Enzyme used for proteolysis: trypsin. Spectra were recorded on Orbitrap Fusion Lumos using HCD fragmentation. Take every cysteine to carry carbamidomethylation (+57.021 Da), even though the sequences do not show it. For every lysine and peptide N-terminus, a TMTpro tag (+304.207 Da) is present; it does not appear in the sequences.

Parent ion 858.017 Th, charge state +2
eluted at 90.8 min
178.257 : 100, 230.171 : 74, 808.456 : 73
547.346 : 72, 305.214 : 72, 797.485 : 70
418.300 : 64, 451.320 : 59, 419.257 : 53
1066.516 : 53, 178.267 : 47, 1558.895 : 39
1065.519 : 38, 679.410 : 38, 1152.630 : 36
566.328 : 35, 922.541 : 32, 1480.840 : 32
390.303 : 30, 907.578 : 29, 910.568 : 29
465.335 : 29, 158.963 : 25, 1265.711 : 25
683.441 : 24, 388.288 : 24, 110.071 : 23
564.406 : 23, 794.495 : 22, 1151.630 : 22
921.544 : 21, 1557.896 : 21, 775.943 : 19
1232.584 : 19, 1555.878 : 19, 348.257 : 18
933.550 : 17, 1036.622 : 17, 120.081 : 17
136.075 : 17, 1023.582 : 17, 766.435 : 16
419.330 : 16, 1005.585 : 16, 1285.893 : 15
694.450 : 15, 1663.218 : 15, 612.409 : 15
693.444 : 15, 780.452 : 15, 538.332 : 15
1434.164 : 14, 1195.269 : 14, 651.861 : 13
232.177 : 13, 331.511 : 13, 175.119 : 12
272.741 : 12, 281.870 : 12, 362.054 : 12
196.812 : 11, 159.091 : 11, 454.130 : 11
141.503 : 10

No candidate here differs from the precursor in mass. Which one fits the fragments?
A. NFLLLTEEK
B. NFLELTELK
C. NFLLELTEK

Chosen: B (NFLELTELK). b and y ions that find a matching peak: 5 for A, 12 for B and 7 for C.

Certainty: 0.99
Interpreted peaks:
ion	m/z
b4	808.456
cleaved tag	305.214
y1	451.320
b1	419.257
b3	679.410
b2	566.328
y5	907.578
y2	564.406
y4	794.495
b7	1151.630
b5	921.544
y6	1036.622
F immonium	120.081
y3	693.444
a4	780.452
a2	538.332